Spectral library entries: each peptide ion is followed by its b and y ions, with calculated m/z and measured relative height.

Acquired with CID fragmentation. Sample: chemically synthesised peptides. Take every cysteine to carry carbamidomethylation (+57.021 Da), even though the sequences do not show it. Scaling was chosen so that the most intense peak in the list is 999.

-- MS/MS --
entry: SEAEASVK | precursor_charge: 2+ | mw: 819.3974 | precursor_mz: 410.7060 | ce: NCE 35
[147.1128] 11 <y1>
[217.0819] 406 <b2>
[246.1812] 8 <y2>
[267.1501] 1 <y5++>
[288.1190] 59 <b3>
[302.6687] 5 <y6++>
[333.2133] 25 <y3>
[367.1900] 8 <y7++>
[404.2504] 48 <y4>
[417.1616] 3 <b4>
[488.1987] 8 <b5>
[533.2930] 101 <y5>
[575.2308] 9 <b6>
[604.3301] 999 <y6>
[674.2991] 5 <b7>
[733.3727] 8 <y7>

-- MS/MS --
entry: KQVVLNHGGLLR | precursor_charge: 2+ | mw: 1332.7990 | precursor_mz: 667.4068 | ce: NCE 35
[257.1608] 56 <b2>
[288.2030] 34 <y2>
[356.2292] 141 <b3>
[383.7196] 25 <y7++>
[401.2871] 27 <y3>
[410.2454] 18 <b7++>
[440.2616] 74 <y8++>
[455.2976] 156 <b4>
[458.3085] 102 <y4>
[467.2669] 5 <b9++>
[489.7958] 99 <y9++>
[515.3300] 428 <y5>
[523.8089] 33 <b10++>
[539.3300] 292 <y10++>
[568.3817] 203 <b5>
[580.3510] 37 <b11++>
[603.3593] 945 <y11++>
[652.3889] 396 <y6>
[682.4246] 51 <b6>
[766.4318] 913 <y7>
[819.4835] 178 <b7>
[876.5050] 42 <b8>
[879.5159] 999 <y8>
[933.5265] 15 <b9>
[978.5844] 935 <y9>
[1046.6106] 39 <b10>
[1077.6527] 891 <y10>
[1159.6946] 141 <b11>
[1205.7113] 136 <y11>

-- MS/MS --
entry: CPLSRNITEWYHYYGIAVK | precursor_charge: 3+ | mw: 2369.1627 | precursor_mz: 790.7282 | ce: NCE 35
[244.1656] 67 <y5++>
[246.1812] 69 <y2>
[258.0907] 27 <b2>
[307.6576] 16 <b5++>
[317.2183] 110 <y3>
[371.1747] 127 <b3>
[407.2289] 65 <y7++>
[430.3024] 47 <y4>
[458.2068] 221 <b4>
[475.7584] 520 <y8++>
[487.3239] 195 <y5>
[536.2662] 247 <b9++>
[557.2900] 196 <y9++>
[614.3079] 212 <b5>
[629.3058] 321 <b10++>
[650.3297] 941 <y10++>
[650.3872] 941 <y6>
[714.8510] 89 <y11++>
[728.3508] 300 <b6>
[765.3748] 439 <y12++>
[779.3670] 750 <b12++>
[813.4505] 787 <y7>
[841.4349] 158 <b7>
[860.8987] 270 <b13++>
[878.9383] 89 <y14++>
[942.4303] 445 <b14++>
[942.4825] 445 <b8>
[950.5094] 857 <y8>
[970.9410] 596 <b15++>
[1027.4830] 999 <b16++>
[1071.5251] 661 <b9>
[1105.5732] 32 <y18++>
[1112.5359] 897 <b18++>
[1113.5728] 692 <y9>
[1257.6045] 235 <b10>
[1299.6521] 69 <y10>
[1420.6678] 292 <b11>
[1428.6947] 66 <y11>
[1720.7900] 6 <b13>

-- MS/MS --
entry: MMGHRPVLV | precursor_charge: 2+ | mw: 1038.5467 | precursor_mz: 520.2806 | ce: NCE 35
[231.1703] 59 <y2>
[263.0883] 68 <b2>
[292.2000] 9 <y5++>
[320.1097] 58 <b3>
[330.2387] 3 <y3>
[360.7294] 84 <y6++>
[389.2401] 364 <y7++>
[405.1991] 296 <b7++>
[427.2915] 111 <y4>
[454.7604] 133 <y8++>
[457.1686] 67 <b4>
[461.7411] 999 <b8++>
[583.3926] 154 <y5>
[613.2697] 182 <b5>
[710.3225] 6 <b6>
[720.4515] 106 <y6>
[777.4730] 406 <y7>
[809.3909] 113 <b7>
[908.5135] 56 <y8>
[922.4750] 40 <b8>

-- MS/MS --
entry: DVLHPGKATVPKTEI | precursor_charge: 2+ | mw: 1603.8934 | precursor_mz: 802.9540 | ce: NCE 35
[362.1922] 16 <y3>
[374.2110] 16 <b7++>
[394.2316] 10 <y7++>
[409.7296] 14 <b8++>
[460.2534] 9 <b9++>
[465.2456] 343 <b4>
[490.2871] 10 <y4>
[522.3084] 20 <y10++>
[587.3399] 954 <y5>
[619.3198] 80 <b6>
[622.3615] 222 <b12++>
[639.3643] 76 <y12++>
[686.4083] 41 <y6>
[695.9062] 139 <y13++>
[737.4066] 627 <b14++>
[745.4405] 152 <y14++>
[747.4148] 38 <b7>
[787.4560] 69 <y7>
[818.4519] 6 <b8>
[858.4931] 41 <y8>
[919.4996] 14 <b9>
[986.5881] 15 <y9>
[1018.5680] 999 <b10>
[1043.6095] 13 <y10>
[1115.6207] 15 <b11>
[1140.6624] 729 <y11>
[1243.7157] 17 <b12>
[1277.7212] 28 <y12>